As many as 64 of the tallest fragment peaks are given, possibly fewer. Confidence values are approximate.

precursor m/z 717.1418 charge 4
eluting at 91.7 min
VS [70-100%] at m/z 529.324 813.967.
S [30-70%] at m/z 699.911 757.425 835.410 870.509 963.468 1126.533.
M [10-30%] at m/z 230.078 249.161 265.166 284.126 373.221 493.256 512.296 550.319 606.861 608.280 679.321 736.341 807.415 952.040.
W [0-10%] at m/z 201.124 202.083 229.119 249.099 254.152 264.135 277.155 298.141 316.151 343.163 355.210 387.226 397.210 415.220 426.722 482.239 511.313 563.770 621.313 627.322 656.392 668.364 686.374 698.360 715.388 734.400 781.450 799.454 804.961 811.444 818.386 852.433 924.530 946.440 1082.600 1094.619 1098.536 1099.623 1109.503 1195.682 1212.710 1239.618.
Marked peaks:
y(4) 529.324
y(4)(2+) 265.166
y(6) +AD 715.388
y(10) 1099.623
y(10)(2+) 550.319
y(11) +I 1212.710
y(11)(2+) 606.861
y(12)(2+) +V 656.392
y(13)(2+) +S 699.911
y(14)(2+) +D 757.425
y(15)(2+) +L 813.967
y(16)(2+) +I 870.509
y(17)(2+) +Y 952.040
b(2) +ND 230.078
b(3) +I 343.163
b(5) +QH 608.280
b(6) +A 679.321
b(7) +G 736.341
b(8) +V 835.410
b(9) +Q 963.468
b(9)(2+) 482.239
b(10) +Y 1126.533
b(10)(2+) 563.770
b(11) +I 1239.618
y(4)-H2O 511.313
y(4)-NH3 512.296
y(5)-NH3 627.322
y(6)-NH3 698.360
y(7)-NH3 811.444
y(8)-NH3 924.530
y(10)-NH3 1082.600
y(11)-NH3 1195.682
y(15)-H2O(2+) 804.961
b(8)-NH3 818.386
b(9)-NH3 946.440
b(10)-NH3 1109.503
a(2) 202.083
a(8) 807.415
a(10) 1098.536
internal IS 201.124
internal DI 229.119
internal YI-CO 249.161
internal YI 277.155
internal ADP 284.126
internal LDS-H2O 298.141
internal LDS 316.151
internal PTR 355.210
internal SVIS 387.226
internal LADP 397.210
internal LDSV 415.220
Proposed peptide: NDIQHAGVQYILDSVISALLADPTRR
Match confidence: 0.99
Calculated mass: 2864.5145 Da
Mass error: +8.2 ppm
Backbone bonds with an ion: 16 of 25
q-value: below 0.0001
Source protein: Lysosomal alpha-mannosidase (MAN2B1, O00754)
Protein positions: 90-115
Species: Homo sapiens
Measured neutral mass: 2864.538 Da

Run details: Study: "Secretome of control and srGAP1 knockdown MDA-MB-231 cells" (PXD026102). Species of origin: Homo sapiens. Sample conditions: strain: MDA-MB-231; material: conditioned medium (secretome); health: breast cancer; time: 48 h conditioning. Digestion was done with trypsin. MS/MS acquired on Q Exactive HF.